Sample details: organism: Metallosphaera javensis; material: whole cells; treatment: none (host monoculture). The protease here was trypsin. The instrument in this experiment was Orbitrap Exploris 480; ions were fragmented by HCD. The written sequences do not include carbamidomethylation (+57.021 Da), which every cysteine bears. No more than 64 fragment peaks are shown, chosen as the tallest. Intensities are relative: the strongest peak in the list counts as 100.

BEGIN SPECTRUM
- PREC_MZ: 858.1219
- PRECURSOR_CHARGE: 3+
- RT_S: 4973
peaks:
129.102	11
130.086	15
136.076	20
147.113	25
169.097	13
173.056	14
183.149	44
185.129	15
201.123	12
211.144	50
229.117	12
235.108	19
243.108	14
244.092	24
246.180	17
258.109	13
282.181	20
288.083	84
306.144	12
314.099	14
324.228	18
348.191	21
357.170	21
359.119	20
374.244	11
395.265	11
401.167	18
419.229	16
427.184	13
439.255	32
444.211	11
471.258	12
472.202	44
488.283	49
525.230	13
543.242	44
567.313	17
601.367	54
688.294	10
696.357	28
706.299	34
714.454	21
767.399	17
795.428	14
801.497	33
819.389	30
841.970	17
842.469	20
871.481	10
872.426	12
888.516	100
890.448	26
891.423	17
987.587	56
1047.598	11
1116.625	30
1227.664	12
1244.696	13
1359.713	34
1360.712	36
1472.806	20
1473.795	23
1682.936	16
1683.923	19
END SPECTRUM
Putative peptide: DGDLAAYLAPIIDQEVSSILNQVK
Conf.: firm, 99%
Modifications: none
Mass error: +0.3 ppm
Intensity explained: 85%
Bond coverage: 20 of 23
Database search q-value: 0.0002
Measured neutral mass: 2571.344 Da
Residues whose order the peaks leave open: D1-G2, P10-I11
Explained peaks: y1+ (147.11), y2+ (246.18), y3+ (374.24), y4+ (488.28), y5+ (601.37), y6+ (714.45), y8+ (888.52), y9+ (987.59), y10+ (1116.63), y11+ (1244.70), y12+ (1359.71), y13+ (1472.81), y15+ (1682.94), y15++ (841.97), b2+ (173.06), b3+ (288.08), b4+ (401.17), b5+ (472.20), b6+ (543.24), b7+ (706.30), b8+ (819.39), y1-H2O+ (129.10), y1-NH3+ (130.09), y4-NH3+ (471.26), y8-NH3+ (871.48), y11-NH3+ (1227.66), b6-H2O+ (525.23), b7-H2O+ (688.29), b9-H2O+ (872.43), a5+ (444.21), int. AP (169.10), int. PI-CO (183.15), int. LA (185.13), int. SI (201.12), int. PI (211.14), int. DL (229.12), int. AY (235.11), int. NQ (243.11), int. DQ (244.09), int. QE (258.11), int. LAP (282.18), int. AAY (306.14), int. PII (324.23), int. AYL (348.19), int. LAPI (395.27), int. LAAY (419.23), int. PIID (439.26), int. PIIDQ (567.31), int. PIIDQE (696.36), immonium Y (136.08), y15++ isotope (842.47), y12+ isotope (1360.71)